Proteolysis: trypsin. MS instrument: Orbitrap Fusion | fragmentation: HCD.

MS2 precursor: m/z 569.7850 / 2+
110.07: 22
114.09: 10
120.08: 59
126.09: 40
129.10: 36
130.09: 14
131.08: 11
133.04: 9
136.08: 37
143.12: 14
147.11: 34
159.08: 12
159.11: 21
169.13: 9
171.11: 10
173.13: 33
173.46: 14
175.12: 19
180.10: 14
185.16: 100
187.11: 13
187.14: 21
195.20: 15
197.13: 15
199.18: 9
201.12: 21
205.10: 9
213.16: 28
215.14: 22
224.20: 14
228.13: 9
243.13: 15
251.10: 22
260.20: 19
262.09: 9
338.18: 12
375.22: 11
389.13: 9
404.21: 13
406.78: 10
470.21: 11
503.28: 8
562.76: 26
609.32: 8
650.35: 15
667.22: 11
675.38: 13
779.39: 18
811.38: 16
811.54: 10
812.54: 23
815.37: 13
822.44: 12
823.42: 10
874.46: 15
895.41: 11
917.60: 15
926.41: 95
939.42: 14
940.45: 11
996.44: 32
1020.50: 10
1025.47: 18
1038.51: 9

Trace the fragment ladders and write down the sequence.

The precursor m/z of 569.7850 at charge 2+ translates to a neutral mass of 1137.555 Da.

y ions read from the C-terminal end; the starting point is water plus a proton (19.018):
y1 147.11: +128.09 = K
y2 260.20: +113.09 = L/I
y3 375.22: +115.02 = D
y5 609.32: +234.10 = maybe A + Y, or F + S, or H + P; order not shown
y7 811.38: +202.06 = maybe A + M, or D + S; order not shown
y8 926.41: +115.03 = D
y9 1025.47: +99.06 = V
Remaining mass between the last y ion and MH+: 113.09 = L/I

Reading, N- to C-terminus: LVD[202.06][234.10]DLK (unresolved stretches are given as masses). Mass does not tell L from I, so L stands for either.

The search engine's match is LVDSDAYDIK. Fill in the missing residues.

The gap of 202.06 is SD, calculated 202.059.
The gap of 234.10 is AY, calculated 234.100.
Its calculated mass is 1137.555 Da, and the precursor gives 1137.555.

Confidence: 0.99
Fragment ions: {"129.10": "y1-H2O", "130.09": "y1-NH3", "136.08": "immonium Y", "147.11": "y1", "185.16": "a2", "213.16": "b2", "260.20": "y2", "375.22": "y3", "389.13": "int. DSDA", "609.32": "y5", "811.38": "y7", "926.41": "y8", "1025.47": "y9"}